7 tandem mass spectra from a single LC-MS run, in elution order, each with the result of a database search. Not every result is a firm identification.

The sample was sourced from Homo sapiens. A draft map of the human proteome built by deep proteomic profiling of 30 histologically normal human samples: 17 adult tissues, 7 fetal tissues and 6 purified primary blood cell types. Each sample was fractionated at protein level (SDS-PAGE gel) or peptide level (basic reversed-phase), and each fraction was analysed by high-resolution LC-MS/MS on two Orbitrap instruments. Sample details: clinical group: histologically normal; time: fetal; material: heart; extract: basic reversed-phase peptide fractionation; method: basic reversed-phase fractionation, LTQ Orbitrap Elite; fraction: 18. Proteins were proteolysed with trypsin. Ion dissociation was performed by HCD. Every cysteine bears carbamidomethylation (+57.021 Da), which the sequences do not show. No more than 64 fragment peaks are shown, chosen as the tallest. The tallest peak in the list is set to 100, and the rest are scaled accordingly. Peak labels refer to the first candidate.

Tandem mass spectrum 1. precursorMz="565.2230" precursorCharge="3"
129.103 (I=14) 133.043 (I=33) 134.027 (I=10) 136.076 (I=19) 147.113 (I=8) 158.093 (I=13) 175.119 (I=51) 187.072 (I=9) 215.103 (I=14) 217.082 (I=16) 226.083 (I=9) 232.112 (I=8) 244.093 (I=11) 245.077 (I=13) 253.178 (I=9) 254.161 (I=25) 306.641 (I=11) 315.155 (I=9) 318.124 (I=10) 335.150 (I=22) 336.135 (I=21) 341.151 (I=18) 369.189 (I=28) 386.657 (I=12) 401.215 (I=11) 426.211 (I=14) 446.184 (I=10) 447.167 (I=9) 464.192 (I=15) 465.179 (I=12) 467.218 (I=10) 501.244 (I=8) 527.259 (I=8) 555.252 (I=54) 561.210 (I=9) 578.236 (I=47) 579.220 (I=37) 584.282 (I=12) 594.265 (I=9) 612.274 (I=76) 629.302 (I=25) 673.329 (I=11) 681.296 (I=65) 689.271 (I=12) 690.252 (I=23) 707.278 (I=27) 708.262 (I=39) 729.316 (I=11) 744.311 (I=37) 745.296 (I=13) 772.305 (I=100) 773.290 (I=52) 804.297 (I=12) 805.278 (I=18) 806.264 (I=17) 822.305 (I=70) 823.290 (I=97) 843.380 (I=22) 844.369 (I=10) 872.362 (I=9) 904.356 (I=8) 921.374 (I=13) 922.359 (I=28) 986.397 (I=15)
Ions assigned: 772.305 b7, 823.290 y6, 612.274 b6, 555.252 b5, 175.119 y1, 708.262 y5, 744.311 a7, 579.220 y4, 133.043 immonium C(cam), 369.189 b3, 922.359 y7, 254.161 b2, 690.252 y5-18, 335.150 y2, 805.278 y6-18, 806.264 y6-17, 217.082 int(DE-28), 464.192 y3, 986.397 b9, 215.103 int(VD), 426.211 b4, 245.077 int(DE), 158.093 y1-17, 584.282 a6, 386.657 b7(2+), 306.641 b6(2+), 244.093 int(GEG), 318.124 y2-17, 446.184 y3-18, 447.167 y3-17, 561.210 y4-18, 226.083 int(GEG-18), 187.072 int(GE), 594.265 b6-18, 527.259 a5, 904.356 y7-18
Match: RPDGEGCVDEN[Deamidated]ECR
Certainty: very strong
Theoretical neutral mass: 1692.6468 Da; Bond coverage: 12 of 13; Source protein: Fibrillin-2 (FBN2, P35556); Stretches of unproven order: R1-P2

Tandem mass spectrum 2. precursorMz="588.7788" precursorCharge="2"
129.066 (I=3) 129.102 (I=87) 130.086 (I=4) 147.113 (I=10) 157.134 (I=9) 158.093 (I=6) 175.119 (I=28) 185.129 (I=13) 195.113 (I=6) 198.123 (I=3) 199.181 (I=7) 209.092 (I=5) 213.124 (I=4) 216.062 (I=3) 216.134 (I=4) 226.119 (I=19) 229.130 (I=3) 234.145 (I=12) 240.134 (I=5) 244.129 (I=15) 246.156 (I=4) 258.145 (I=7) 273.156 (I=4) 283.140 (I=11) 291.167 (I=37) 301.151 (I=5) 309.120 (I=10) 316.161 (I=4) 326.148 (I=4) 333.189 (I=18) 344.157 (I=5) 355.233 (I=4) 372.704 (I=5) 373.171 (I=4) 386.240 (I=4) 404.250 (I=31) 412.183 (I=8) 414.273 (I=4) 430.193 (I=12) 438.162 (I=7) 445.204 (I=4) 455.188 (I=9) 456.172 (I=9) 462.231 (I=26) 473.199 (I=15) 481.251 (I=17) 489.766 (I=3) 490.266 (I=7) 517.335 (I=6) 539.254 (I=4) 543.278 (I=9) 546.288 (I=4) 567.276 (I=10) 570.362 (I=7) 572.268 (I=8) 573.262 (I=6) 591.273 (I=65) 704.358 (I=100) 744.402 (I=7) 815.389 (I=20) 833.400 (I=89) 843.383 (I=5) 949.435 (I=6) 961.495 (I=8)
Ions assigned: 704.358 y6, 833.400 y7, 591.273 y5, 175.119 y1, 462.231 y4, 815.389 y7-18, 333.189 y3, 481.251 y8(2+), 473.199 b4, 244.129 int(DK), 455.188 b4-18, 456.172 b4-17, 961.495 y8, 258.145 int(KE), 158.093 y1-17, 573.262 y5-18, 240.134 int(KE-18), 344.157 b3, 246.156 y2, 216.134 int(DK-28), 445.204 y4-17, 373.171 int(DKE), 326.148 b3-18, 316.161 a3, 229.130 y2-17, 216.062 b2
Match: [Carbamyl]-GDKEIEESAR
Certainty: very strong
Theoretical neutral mass: 1175.5418 Da; Bond coverage: 8 of 9; Source protein: Titin (TTN, Q8WZ42); Stretches of unproven order: G1-D2

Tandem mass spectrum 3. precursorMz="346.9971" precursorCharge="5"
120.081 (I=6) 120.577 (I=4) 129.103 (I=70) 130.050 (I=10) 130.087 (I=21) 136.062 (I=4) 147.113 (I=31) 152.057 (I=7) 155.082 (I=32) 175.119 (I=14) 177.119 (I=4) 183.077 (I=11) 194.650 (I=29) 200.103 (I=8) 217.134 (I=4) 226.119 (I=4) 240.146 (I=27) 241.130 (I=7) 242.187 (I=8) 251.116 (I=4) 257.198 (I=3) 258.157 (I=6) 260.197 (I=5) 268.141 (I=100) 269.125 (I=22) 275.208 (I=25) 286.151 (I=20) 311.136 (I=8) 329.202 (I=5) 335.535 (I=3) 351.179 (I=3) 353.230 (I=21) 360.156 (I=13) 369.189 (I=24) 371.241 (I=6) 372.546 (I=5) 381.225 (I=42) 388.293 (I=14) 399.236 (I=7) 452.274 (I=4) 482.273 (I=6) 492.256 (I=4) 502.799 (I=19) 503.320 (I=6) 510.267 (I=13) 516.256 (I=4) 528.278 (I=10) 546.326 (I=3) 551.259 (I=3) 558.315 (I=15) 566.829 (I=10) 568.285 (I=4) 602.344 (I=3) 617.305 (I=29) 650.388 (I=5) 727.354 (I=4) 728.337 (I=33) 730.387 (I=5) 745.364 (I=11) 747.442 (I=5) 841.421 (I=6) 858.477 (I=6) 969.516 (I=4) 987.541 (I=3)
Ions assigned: 268.141 b2-18, 129.103 y1-18, 381.225 b3-18, 147.113 y1, 194.650 y3(2+), 275.208 y2, 269.125 b2-17, 130.087 y1-17, 286.151 b2, 502.799 y8(2+), 558.315 y9-17(2+), 388.293 y3, 360.156 int(PFD), 510.267 b4-18, 528.278 b4, 566.829 y9(2+), 242.187 int(LK), 200.103 int(AQ), 399.236 b3, 371.241 a3, 258.157 a2, 120.081 immonium F, 503.320 y4, 747.442 y6, 650.388 y5, 452.274 y7(2+), 516.256 int(RPFD), 335.535 y8(3+), 257.198 y2-18, 602.344 y10(2+)
Match: ERLEAQTRPFDLKK
Certainty: very strong
Theoretical neutral mass: 1729.9475 Da; Bond coverage: 12 of 13; Source protein: Myosin-7 (MYH7, P12883); Stretches of unproven order: E1-R2

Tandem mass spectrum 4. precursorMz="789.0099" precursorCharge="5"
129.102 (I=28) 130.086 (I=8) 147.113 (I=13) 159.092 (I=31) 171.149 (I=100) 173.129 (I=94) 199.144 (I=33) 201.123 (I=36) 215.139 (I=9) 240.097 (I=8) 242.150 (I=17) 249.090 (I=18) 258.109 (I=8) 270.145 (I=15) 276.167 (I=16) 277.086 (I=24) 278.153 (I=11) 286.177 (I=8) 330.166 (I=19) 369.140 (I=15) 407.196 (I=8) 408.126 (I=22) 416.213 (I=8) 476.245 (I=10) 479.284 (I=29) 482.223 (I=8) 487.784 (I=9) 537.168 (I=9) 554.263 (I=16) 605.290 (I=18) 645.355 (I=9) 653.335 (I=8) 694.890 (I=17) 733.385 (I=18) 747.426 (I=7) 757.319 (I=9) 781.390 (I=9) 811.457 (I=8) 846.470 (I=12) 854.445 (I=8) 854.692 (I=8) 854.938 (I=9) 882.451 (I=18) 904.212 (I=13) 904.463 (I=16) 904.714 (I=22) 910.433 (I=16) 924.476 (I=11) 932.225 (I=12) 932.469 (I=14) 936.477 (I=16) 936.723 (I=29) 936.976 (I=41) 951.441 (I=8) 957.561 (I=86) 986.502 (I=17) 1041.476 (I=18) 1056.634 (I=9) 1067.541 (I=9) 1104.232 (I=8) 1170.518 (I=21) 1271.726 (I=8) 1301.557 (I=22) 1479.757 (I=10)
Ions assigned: 171.149 a2, 957.561 y8, 199.144 b2, 159.092 immonium W, 479.284 y8(2+), 129.102 y1-18, 147.113 y1, 1056.634 y9, 416.213 int(SSLQ), 286.177 b3, 1271.726 y11, 130.086 y1-17, 747.426 y6
Match: VVSSLQQEIWEEEDLNRKEIQDSQVPLEKETLK at M+1
Certainty: weak

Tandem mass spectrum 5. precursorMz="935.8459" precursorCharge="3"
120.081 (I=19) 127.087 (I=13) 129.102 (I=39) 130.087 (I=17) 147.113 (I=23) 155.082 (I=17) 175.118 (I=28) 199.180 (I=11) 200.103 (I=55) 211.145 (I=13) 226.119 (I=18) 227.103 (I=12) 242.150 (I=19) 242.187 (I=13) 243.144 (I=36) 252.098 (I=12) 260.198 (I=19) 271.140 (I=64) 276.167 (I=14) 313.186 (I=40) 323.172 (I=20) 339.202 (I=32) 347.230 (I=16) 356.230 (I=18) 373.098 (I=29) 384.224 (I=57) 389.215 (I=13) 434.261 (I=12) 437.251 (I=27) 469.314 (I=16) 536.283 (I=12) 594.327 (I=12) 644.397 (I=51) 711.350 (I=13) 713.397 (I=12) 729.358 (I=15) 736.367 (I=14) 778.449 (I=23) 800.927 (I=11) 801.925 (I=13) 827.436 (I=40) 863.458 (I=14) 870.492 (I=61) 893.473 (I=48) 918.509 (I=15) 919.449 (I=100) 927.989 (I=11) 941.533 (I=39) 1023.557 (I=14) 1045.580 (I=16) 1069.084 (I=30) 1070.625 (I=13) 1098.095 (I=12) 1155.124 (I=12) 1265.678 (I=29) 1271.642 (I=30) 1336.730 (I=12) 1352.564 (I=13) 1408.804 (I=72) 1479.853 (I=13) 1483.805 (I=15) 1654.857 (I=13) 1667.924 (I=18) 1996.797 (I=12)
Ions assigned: 1408.804 y13, 271.140 b4, 870.492 y8, 384.224 b5, 200.103 b3, 644.397 y6, 313.186 int(AGAL), 129.102 y1-18, 941.533 y9, 243.144 a4, 1069.084 y20(2+), 147.113 y1, 323.172 int(PPQ), 120.081 immonium F, 260.198 y2, 242.150 int(GAL), 356.230 a5, 1667.924 y16, 130.087 y1-17, 347.230 y3, 1479.853 y14, 242.187 y2-18, 434.261 y4, 594.327 b7-17
Match: AAGALLNGPPQFSTAPEIKAPEPLSSLK at M+1
Certainty: strong
Theoretical neutral mass: 2803.5120 Da; Bond coverage: 14 of 27; Source protein: CCR4-NOT transcription complex subunit 3 (CNOT3, O75175); Stretches of unproven order: A1-G3, L6-G8, P9-F12, S13-T14, P16-K19, P21-E22, P23-L24

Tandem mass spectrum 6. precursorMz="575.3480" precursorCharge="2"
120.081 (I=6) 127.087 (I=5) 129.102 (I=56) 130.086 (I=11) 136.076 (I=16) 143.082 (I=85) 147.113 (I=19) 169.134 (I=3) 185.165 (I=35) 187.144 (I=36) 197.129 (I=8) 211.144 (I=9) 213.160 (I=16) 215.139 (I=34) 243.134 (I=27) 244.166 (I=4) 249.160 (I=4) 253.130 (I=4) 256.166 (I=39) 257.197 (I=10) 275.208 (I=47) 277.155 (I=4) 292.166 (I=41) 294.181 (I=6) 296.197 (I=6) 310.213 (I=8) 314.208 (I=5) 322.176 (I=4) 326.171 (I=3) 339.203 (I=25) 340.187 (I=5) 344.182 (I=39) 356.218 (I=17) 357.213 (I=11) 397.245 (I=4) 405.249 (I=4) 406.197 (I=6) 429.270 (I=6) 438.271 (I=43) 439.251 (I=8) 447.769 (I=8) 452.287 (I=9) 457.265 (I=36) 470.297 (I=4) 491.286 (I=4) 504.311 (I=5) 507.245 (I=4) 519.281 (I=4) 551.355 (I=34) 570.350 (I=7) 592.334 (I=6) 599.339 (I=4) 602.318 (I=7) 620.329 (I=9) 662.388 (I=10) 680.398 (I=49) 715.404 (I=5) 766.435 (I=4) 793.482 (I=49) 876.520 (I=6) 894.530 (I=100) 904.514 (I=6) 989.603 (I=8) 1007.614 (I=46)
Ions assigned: 894.530 y7, 143.082 b1, 129.102 y1-18, 680.398 y5, 793.482 y6, 275.208 y2, 1007.614 y8, 438.271 y3, 292.166 int(YK), 344.182 int(TLE), 256.166 b2, 457.265 int(LTLE), 187.144 int(LT-28), 551.355 y4, 215.139 int(LT), 243.134 int(LE), 339.203 b3-18, 147.113 y1, 356.218 int(LEL), 136.076 immonium Y, 130.086 y1-17, 357.213 b3, 662.388 y5-18, 257.197 y2-18, 452.287 b4-18, 197.129 int(LT-18), 439.251 y7-17(2+), 447.769 y7(2+), 989.603 y8-18, 406.197 int(ELY), 876.520 y7-18, 504.311 y8(2+), 397.245 y6(2+), 277.155 int(LY), 249.160 int(LY-28), 405.249 int(LYK), 470.297 b4, 519.281 int(LELY), 599.339 b5, 326.171 int(TLE-18)
Match: [Carbamyl]-VLTLELYKK
Certainty: very strong
Theoretical neutral mass: 1148.6805 Da; Bond coverage: 8 of 8; Source protein: Creatine kinase M-type (CKM, P06732); Stretches of unproven order: none

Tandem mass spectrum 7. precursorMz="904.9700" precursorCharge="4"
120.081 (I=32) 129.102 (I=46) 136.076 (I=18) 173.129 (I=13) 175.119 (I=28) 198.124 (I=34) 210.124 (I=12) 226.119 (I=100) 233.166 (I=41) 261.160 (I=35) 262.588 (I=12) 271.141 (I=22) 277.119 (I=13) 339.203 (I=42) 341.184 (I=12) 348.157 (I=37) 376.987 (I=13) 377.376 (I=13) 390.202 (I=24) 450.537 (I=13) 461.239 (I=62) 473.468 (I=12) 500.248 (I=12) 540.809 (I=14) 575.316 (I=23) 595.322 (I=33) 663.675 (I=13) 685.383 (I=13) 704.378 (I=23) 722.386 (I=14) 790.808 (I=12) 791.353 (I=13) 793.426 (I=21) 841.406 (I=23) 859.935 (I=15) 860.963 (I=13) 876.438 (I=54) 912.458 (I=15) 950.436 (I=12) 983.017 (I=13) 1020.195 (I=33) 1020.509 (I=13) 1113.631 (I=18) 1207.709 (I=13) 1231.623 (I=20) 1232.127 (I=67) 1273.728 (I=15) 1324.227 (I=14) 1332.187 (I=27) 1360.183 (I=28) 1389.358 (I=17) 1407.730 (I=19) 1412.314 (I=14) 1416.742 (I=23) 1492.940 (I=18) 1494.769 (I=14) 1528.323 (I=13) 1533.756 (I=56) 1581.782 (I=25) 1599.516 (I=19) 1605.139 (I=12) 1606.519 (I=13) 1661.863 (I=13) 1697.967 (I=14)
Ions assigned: 1232.127 y23(2+) M+1, 461.239 b4, 1533.756 y14, 339.203 int(PQL), 233.166 a2, 348.157 int(FEA), 261.160 b2, 120.081 immonium F, 175.119 y1, 390.202 b3, 575.316 y5, 704.378 y6-18, 793.426 y7, 1231.623 y23(2+), 1407.730 y28-17(2+), 722.386 y6, 1661.863 y15
Match: LFEAVPQLGGAAPQAPAAHQKPEASVEQAFGELTR at M+1
Certainty: strong
Theoretical neutral mass: 3614.8481 Da; Bond coverage: 10 of 34; Source protein: Xin actin-binding repeat-containing protein 1 (XIRP1, Q702N8); Stretches of unproven order: L1-F2, V5-A12, P13-Q20, P22-Q28, G31-T34